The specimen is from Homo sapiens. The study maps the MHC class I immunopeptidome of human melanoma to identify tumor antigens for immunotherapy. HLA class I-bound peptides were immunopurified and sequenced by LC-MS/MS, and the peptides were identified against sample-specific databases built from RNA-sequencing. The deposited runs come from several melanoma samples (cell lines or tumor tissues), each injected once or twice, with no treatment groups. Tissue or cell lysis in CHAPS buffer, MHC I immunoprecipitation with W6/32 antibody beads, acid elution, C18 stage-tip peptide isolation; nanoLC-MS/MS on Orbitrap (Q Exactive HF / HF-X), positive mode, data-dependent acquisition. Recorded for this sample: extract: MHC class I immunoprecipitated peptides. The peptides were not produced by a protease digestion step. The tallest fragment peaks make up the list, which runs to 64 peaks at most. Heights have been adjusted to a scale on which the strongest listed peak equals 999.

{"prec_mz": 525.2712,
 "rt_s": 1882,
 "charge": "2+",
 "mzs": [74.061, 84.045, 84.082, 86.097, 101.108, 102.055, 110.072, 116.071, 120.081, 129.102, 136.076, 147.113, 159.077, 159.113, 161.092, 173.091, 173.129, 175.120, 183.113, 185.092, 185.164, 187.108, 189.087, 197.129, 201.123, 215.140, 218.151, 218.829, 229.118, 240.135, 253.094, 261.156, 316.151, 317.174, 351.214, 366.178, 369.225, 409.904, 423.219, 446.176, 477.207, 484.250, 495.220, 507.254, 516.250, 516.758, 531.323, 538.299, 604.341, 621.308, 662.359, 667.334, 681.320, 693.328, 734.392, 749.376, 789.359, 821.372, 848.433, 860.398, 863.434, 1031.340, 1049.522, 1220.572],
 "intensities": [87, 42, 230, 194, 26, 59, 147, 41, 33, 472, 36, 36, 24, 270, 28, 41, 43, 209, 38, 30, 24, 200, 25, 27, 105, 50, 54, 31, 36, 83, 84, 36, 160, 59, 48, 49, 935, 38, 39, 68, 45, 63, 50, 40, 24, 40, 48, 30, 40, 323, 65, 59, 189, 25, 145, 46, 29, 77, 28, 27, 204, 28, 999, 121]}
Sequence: SVELHDPPR
Confidence in the match: 99%
Not ruled out: n/a
Modified residues: none
Precursor mass error: -2.2 ppm
Explained intensity: 51%
Cleavages seen: 6 of 8
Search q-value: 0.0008
Taxon: Homo sapiens
Residues whose order the peaks leave open: S1-V2
Annotated peaks:
84.045,immonium E-H2O
86.097,immonium L/I
102.055,immonium E
110.072,immonium H
159.113,a2
175.120,y1
187.108,b2
201.123,internal VE-CO
229.118,internal VE
253.094,internal HD
316.151,b3
351.214,y3-H2O
366.178,internal LHD
369.225,y3
423.219,y7-H2O^2
484.250,y4
495.220,internal ELHD
516.758,p-NH3^2
621.308,y5
681.320,b6
734.392,y6
863.434,y7